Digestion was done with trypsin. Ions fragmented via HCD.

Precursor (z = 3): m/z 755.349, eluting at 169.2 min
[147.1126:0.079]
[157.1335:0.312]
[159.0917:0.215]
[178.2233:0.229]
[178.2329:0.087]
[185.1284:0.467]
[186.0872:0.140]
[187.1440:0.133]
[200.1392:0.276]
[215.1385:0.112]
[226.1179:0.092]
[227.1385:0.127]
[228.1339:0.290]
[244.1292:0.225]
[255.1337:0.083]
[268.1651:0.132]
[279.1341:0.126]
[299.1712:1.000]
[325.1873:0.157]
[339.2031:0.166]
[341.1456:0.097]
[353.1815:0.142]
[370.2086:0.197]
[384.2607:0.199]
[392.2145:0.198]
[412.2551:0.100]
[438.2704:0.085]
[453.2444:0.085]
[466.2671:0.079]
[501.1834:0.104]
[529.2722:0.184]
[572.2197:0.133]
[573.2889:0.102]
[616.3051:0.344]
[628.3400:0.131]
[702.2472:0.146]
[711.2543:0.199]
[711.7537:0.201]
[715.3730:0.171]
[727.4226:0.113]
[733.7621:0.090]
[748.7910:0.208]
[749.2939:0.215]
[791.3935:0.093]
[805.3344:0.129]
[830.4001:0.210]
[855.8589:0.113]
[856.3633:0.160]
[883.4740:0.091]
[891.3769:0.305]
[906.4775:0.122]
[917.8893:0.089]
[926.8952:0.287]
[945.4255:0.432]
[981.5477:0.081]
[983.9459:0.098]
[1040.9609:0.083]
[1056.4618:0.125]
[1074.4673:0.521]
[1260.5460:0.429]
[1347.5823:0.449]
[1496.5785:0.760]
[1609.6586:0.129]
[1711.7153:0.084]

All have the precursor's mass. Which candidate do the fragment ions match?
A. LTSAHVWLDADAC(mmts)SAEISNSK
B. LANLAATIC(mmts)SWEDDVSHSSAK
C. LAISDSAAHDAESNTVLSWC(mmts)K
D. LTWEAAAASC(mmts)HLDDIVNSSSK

B - LANLAATIC(mmts)SWEDDVSHSSAK. The matched b and y ions number 2 for A, 20 for B, 2 for C and 2 for D.

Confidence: 0.99
Explained peaks: 299.17 [b3]; 1496.58 [y13]; 1074.47 [y10]; 185.13 [b2]; 1347.58 [y12]; 945.43 [y9]; 1260.55 [y11]; 616.31 [y6]; 157.13 [a2]; 891.38 [y16(2+)]; 228.13 [internal NL]; 926.90 [y17(2+)]; 200.14 [y2-H2O]; 244.13 [internal AAT]; 159.09 [W immonium]; 749.29 [y13(2+) M+1]; 830.40 [y8]; 748.79 [y13(2+)]; 384.26 [a4]; 392.21 [y4]; 370.21 [internal ANLA]; 529.27 [y5]; 715.37 [y7]; 856.36 [y15(2+) M+1]; 186.09 [internal AN]; 187.14 [internal TI-CO]; 805.33 [y14(2+)]; 1609.66 [y14]; 1056.46 [y10-H2O]; 855.86 [y15(2+)]; 215.14 [internal TI]; 412.26 [b4]; 226.12 [internal AAT-H2O]; 917.89 [y17-H2O(2+)]; 147.11 [y1]; 466.27 [b5-NH3]